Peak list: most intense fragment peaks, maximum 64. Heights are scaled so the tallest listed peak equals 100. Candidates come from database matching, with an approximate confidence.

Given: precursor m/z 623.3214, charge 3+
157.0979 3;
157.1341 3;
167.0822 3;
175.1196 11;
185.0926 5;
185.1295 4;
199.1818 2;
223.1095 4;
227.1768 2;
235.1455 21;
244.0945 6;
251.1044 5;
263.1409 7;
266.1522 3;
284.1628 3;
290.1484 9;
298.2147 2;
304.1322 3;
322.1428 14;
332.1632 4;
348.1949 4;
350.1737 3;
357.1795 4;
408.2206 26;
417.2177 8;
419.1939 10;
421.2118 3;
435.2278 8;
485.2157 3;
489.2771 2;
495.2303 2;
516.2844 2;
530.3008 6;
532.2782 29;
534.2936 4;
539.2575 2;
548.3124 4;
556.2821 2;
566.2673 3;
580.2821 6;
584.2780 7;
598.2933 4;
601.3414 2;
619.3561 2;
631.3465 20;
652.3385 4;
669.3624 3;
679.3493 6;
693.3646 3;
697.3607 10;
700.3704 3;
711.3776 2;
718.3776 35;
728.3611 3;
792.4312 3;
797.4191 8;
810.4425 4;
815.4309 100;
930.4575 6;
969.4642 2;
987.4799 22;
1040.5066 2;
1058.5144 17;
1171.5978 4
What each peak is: 175.1196 [y1 +R], 290.1484 [y2 +D], 419.1939 [y3 +E], 532.2782 [y4 +L], 631.3465 [y5 +V], 718.3776 [y6 +S], 815.4309 [y7 +P], 408.2206 [y7(2+)], 930.4575 [y8 +D], 987.4799 [y9 +G], 1058.5144 [y10 +A], 1171.5978 [y11 +L], 263.1409 [b2 +YV], 350.1737 [b3 +S], 584.2780 [b5 +YA], 697.3607 [b6 +L], 810.4425 [b7 +L], 700.3704 [y6-H2O], 797.4191 [y7-H2O], 969.4642 [y9-H2O], 1040.5066 [y10-H2O], 669.3624 [y13-H2O(2+)], 332.1632 [b3-H2O], 495.2303 [b4-H2O], 566.2673 [b5-H2O], 679.3493 [b6-H2O], 792.4312 [b7-H2O], 235.1455 [a2], 556.2821 [a5], 157.0979 [internal PS-CO], 157.1341 [internal AL-CO], 167.0822 [internal PS-H2O], 185.0926 [internal PS], 185.1295 [internal AL], 199.1818 [internal LL-CO], 223.1095 [internal SY-CO], 227.1768 [internal LL], 244.0945 [internal AGD], 251.1044 [internal SY], 266.1522 [internal PSV-H2O], 284.1628 [internal PSV], 298.2147 [internal ALL], 304.1322 [internal SYA-H2O], 322.1428 [internal SYA], 348.1949 [internal YAL], 357.1795 [internal LAGD], 421.2118 [internal VSYA], 435.2278 [internal SYAL]
Peptide: YVSYALLAGDPSVLEDR
Confidence in the match: firm
Also possible: n/a
Molecular formula: C84H130N20O28
Precursor error: +3.2 ppm
Intensity explained: 89%
Bonds covered: 14 of 16
Precursor neutral mass: 1866.942 Da
Order not shown by the fragments: Y1-V2, Y4-A5

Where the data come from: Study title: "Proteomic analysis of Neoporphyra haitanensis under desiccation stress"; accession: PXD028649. Derived from Pyropia haitanensis. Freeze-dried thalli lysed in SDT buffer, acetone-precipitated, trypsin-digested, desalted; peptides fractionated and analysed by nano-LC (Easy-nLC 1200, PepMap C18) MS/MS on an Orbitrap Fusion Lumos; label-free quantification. Proteins were subjected to digestion with trypsin. Instrument and fragmentation method: Orbitrap Fusion Lumos, HCD.